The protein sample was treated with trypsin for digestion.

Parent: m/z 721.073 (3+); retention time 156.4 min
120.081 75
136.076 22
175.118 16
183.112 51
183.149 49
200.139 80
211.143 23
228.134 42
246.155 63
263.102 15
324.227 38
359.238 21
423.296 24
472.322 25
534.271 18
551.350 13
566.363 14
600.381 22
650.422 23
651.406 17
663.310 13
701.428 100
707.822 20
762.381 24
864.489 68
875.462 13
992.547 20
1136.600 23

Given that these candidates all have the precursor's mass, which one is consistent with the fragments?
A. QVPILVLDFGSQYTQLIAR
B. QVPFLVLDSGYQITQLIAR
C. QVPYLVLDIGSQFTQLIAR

A, which is QVPILVLDFGSQYTQLIAR.

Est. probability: 0.99
Assigned peaks: y1 175.118, y2 246.155, y3 359.238, y4 472.322, y5 600.381, y6 701.428, y7 864.489, y8 992.547, y10 1136.600, b2 228.134, b5 551.350, b6 650.422, a2 200.139, internal PI-CO 183.149, internal PI 211.143, internal DF 263.102, internal PIL 324.227, internal VPIL 423.296, internal PILVLD 651.406, imm. F 120.081, imm. Y 136.076